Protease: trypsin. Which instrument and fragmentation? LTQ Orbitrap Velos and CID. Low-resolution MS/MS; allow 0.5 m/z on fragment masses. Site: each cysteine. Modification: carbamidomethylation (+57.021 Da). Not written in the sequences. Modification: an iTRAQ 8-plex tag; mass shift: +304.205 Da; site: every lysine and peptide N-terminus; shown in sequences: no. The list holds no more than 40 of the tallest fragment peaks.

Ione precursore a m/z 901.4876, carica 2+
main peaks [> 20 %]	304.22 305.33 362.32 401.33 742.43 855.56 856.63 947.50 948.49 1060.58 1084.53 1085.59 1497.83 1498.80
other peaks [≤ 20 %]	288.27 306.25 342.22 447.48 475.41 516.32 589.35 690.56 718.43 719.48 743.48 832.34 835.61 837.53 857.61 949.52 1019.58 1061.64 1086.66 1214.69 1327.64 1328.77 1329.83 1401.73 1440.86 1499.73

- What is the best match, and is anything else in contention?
  GINEGGDLPEDLLR - good

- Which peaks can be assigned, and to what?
  y2 288.27 | b1 362.32 | y3 401.33 | a2 447.48 | b2 475.41 | y4 516.32 | b3 589.35 | a4 690.56 | b4 718.43 | b4 iso1 719.48 | y6 742.43 | y6 iso1 743.48 | b6 832.34 | y7-H2O 837.53 | y7 855.56 | y7 iso1 856.63 | b7 947.50 | b7 iso1 948.49 | b8 1060.58 | b8 iso1 1061.64 | y10 1084.53 | y12 1327.64 | y12 iso1 1328.77 | b11 1401.73 | y13 1440.86 | b12-NH3 1497.83 | b12-NH3 iso1 1498.80

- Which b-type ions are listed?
  b1, b2, b3, b4, b6, b7, b8 and b11.

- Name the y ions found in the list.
  y2, y3, y4, y6, y7, y10, y12 and y13.

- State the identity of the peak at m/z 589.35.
  The signal at m/z 589.35 corresponds to b3, namely the first 3 residues (GIN), charge 1+.